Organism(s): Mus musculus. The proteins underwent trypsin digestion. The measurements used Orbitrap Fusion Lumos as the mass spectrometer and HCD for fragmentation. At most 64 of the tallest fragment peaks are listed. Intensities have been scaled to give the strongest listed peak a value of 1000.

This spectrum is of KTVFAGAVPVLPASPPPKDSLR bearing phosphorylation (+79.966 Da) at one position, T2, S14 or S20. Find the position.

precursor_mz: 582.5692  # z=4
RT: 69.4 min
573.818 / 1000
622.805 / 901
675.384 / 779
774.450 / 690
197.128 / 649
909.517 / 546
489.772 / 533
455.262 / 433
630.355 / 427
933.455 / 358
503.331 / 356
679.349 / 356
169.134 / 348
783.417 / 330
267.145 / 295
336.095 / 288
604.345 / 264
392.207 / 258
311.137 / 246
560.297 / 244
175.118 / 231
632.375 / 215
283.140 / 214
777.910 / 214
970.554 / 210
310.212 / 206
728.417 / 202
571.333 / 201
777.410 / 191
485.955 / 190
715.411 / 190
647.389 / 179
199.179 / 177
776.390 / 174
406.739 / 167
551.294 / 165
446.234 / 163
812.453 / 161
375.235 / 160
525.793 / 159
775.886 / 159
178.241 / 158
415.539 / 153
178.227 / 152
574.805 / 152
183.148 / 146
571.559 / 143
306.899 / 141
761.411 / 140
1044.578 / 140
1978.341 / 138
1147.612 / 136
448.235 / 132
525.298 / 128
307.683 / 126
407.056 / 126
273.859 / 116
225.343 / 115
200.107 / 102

S14 is the site: KTVFAGAVPVLPAS(ph)PPPKDSLR. When tested against y(8)²⁺ at 455.262, y(6) at 715.411 and y(8) at 909.517, the placement at S14 holds and the placement at S20 does not. y(11)²⁺ at 622.805, b(7) at 675.384 and b(8) at 774.450: consistent with S14, not with T2.

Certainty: confident, 98%
Peaks accounted for: 169.13: internal VP-CO, 175.12: y(1), 197.13: internal VP, 310.21: internal PVL, 336.10: internal PAS(ph), 375.24: y(3), 406.74: y(7)²⁺, 415.54: y(11)³⁺, 455.26: y(8)²⁺, 489.77: y(9)-H3PO4²⁺, 573.82: y(11)-H3PO4²⁺, 604.35: b(6), 622.81: y(11)²⁺, 630.36: y(12)-H3PO4²⁺, 647.39: a(7), 675.38: b(7), 679.35: y(12)²⁺, 715.41: y(6), 728.42: y(14)-H3PO4²⁺, 774.45: b(8), 777.41: y(14)²⁺, 777.91: y(14)²⁺ 13C, 812.45: y(7), 909.52: y(8)